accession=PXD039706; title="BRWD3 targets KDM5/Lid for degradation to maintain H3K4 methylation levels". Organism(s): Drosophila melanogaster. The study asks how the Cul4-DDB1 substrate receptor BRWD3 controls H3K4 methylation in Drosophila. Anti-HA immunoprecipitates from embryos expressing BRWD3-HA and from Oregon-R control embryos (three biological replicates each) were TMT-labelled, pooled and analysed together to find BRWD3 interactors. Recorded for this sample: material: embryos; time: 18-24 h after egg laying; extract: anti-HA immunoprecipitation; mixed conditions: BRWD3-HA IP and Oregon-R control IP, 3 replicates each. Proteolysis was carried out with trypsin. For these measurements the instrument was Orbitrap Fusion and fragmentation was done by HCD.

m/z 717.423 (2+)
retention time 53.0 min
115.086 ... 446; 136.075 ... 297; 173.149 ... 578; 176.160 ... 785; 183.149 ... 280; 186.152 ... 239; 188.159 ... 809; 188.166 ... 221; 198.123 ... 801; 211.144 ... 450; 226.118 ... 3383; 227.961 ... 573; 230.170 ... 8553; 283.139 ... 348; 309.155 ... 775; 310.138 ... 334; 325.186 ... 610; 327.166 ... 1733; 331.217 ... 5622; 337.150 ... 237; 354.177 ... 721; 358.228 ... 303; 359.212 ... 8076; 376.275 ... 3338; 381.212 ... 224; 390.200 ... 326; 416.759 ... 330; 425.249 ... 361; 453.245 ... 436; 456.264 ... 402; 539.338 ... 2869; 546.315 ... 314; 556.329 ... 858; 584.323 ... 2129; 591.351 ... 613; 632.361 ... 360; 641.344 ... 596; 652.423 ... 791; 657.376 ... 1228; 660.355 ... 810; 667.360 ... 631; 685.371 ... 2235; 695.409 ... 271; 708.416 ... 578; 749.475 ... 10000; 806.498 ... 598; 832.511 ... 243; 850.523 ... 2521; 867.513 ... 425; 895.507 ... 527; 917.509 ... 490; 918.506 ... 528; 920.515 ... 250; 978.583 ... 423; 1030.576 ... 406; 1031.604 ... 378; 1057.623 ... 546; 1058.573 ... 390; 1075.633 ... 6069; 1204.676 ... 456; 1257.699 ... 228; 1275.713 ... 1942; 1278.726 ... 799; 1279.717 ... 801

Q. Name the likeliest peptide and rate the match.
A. [TMT6plex]-EPQTPLYK[TMT6plex] 99%

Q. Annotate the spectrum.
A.
| m/z | ion |
|---|---|
| 136.075 | immonium Y |
| 183.149 | int(PL-28) |
| 198.123 | int(PQ-28) |
| 211.144 | int(PL) |
| 226.118 | int(PQ) |
| 230.170 | whole tag |
| 309.155 | int(PQT-18) |
| 327.166 | int(PQT) |
| 331.217 | a1 |
| 359.212 | b1 |
| 376.275 | y1 |
| 416.759 | y5-18(2+) |
| 456.264 | b2 |
| 539.338 | y2 |
| 556.329 | a3 |
| 584.323 | b3 |
| 652.423 | y3 |
| 657.376 | a4 |
| 667.360 | b4-18 |
| 685.371 | b4 |
| 708.416 | precursor-18(2+) |
| 749.475 | y4 |
| 832.511 | y5-18 |
| 850.523 | y5 |
| 867.513 | a6 |
| 895.507 | b6 |
| 978.583 | y6 |
| 1030.576 | a7 |
| 1057.623 | y7-18 |
| 1058.573 | b7 |
| 1075.633 | y7 |

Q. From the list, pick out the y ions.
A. y1, y2, y3, y4, y5, y6 and y7.

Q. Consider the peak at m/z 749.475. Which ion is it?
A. It is y4 at m/z 749.475: the last 4 residues (PLYK), charge 1+.

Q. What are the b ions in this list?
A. b1, b2, b3, b4, b6 and b7.